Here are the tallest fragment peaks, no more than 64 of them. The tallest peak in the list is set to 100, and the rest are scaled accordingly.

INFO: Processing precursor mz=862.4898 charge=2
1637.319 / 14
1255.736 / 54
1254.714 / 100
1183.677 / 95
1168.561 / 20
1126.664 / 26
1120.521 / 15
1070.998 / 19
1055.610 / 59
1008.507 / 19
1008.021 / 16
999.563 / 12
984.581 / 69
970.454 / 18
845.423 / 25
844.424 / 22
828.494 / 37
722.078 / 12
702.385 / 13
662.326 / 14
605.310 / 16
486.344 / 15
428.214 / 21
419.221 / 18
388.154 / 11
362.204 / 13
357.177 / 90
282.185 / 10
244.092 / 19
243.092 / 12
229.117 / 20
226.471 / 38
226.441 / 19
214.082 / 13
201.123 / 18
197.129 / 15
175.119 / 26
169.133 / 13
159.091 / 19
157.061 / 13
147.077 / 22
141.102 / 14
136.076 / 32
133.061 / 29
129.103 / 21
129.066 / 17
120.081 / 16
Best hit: LDQIAGAAGVVQDVLVR
Confidence: 99%
Mods: none
Calculated mass: 1722.9628 Da
Precursor mass error: +1.3 ppm
Explained intensity: 50%
Backbone bonds with an ion: 10 of 16
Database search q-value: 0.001
Observed mass: 1722.965 Da
Order taken from the database: L1-D2, G9-V10, V11-D13, V14-V16
Assignments:
1637.319 / 14 none
1255.736 / 54 none
1254.714 / 100 y13
1183.677 / 95 y12
1168.561 / 20 none
1126.664 / 26 y11
1120.521 / 15 none
1070.998 / 19 none
1055.610 / 59 y10
1008.507 / 19 none
1008.021 / 16 none
999.563 / 12 none
984.581 / 69 y9
970.454 / 18 none
845.423 / 25 none
844.424 / 22 none
828.494 / 37 y7
722.078 / 12 none
702.385 / 13 none
662.326 / 14 none
605.310 / 16 none
486.344 / 15 y4
428.214 / 21 internal DQIA
419.221 / 18 none
388.154 / 11 none
362.204 / 13 none
357.177 / 90 b3
282.185 / 10 none
244.092 / 19 internal DQ
243.092 / 12 none
229.117 / 20 b2
226.471 / 38 none
226.441 / 19 none
214.082 / 13 none
201.123 / 18 a2
197.129 / 15 none
175.119 / 26 y1
169.133 / 13 none
159.091 / 19 none
157.061 / 13 none
147.077 / 22 none
141.102 / 14 none
136.076 / 32 none
133.061 / 29 none
129.103 / 21 none
129.066 / 17 internal AG
120.081 / 16 none

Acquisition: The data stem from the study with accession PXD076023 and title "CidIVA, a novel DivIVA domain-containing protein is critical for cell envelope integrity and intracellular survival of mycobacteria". Sample conditions: organism: Mycobacterium smegmatis; material: cell lysate immunoprecipitate; treatment: anti-FLAG pull-down; time: 12 h growth. Proteolysis was carried out with trypsin. Which instrument and fragmentation? orbitrap and HCD.